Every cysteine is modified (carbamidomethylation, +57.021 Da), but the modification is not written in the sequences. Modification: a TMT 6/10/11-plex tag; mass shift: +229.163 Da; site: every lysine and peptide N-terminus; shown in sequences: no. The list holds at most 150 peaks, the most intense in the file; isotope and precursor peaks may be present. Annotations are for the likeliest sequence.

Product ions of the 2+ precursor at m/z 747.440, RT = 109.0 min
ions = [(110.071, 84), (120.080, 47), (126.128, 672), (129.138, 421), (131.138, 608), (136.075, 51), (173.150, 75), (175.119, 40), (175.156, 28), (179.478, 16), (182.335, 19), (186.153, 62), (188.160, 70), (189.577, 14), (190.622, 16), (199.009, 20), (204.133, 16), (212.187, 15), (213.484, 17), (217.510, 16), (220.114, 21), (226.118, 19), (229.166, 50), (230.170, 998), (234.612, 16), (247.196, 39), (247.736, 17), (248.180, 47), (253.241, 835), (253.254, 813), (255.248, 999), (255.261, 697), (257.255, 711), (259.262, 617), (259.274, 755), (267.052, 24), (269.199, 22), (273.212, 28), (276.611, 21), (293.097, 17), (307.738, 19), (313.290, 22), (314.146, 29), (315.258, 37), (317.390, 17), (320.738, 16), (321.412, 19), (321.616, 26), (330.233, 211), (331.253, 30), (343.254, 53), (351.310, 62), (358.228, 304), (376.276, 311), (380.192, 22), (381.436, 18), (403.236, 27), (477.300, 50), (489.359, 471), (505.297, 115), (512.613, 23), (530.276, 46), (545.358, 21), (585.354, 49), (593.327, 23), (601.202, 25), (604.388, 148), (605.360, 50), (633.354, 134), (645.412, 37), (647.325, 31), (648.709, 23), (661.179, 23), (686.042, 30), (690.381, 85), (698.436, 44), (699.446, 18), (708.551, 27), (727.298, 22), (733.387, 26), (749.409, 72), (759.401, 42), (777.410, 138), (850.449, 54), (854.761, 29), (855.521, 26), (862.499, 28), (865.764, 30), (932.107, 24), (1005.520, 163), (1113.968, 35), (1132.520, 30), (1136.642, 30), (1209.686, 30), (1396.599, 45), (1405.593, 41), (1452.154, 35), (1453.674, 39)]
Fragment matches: 376.276 = y1+; 489.359 = y2+; 604.388 = y3+; 1136.642 = y8+; 358.228 = b1+; 505.297 = b2+; 633.354 = b3+; 690.381 = b4+; 777.410 = b5+; 1005.520 = b7+; 759.401 = b5-H2O+; 330.233 = a1+; 477.300 = a2+; 605.360 = a3+; 749.409 = a5+; 120.080 = immonium F; 230.170 = intact tag; 126.128 = reporter; 129.138 = reporter; 131.138 = reporter
Peptide call: QFQGSLN[Deamidated]IK
Confidence in the match: 99%
Modified residues: deamidation on N7
Theoretical neutral mass: 1492.8655 Da
Intensity explained: 40%
Backbone bonds with an ion: 8 of 8
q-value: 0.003
Stretches of unproven order: none

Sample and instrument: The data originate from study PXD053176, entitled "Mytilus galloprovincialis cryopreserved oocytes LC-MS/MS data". Taxonomy: Mytilus galloprovincialis. Recorded for this sample: material: oocytes; multiplexed conditions: seawater control, DMSO 1.5 M, ethylene glycol 1.5 M, each cryoprotectant with flash freezing or monitored slow freezing; fraction: 5. Protease: trypsin. Instrument for these spectra: LTQ Orbitrap Elite.